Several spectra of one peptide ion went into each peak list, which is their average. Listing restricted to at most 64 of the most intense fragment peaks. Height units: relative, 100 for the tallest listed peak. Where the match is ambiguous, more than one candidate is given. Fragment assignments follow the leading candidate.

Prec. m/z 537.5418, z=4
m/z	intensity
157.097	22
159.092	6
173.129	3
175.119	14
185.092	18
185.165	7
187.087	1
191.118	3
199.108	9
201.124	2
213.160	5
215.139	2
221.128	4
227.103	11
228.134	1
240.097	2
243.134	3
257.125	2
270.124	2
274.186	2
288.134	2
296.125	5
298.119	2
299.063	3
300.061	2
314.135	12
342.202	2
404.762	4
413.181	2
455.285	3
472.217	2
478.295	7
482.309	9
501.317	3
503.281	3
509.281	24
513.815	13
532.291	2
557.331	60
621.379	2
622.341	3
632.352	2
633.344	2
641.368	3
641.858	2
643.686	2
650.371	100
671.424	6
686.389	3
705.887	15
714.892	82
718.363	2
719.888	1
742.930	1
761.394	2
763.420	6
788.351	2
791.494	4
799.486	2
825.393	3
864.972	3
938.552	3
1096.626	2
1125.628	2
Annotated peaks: y1 = 175.119, y11²⁺ = 622.341, y15²⁺ = 864.972, a2 = 191.118, y12²⁺ = 686.389, y17³⁺ = 643.686, b3-H2O = 288.134, y13²⁺ = 742.930
Suggested sequence: FASLDELKAQIARDELTAR
Confidence in the match: 90%
PTMs: none
Calculated mass: 2146.1382 Da
Matched intensity: 6%
Source protein: Bifunctional riboflavin kinase/FMN adenylyltransferase (ribF, P0AG40)
Protein positions: 286-304
Organism: Escherichia coli

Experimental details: The biological source of the sample is Escherichia coli. MS2 fragmentation method: HCD.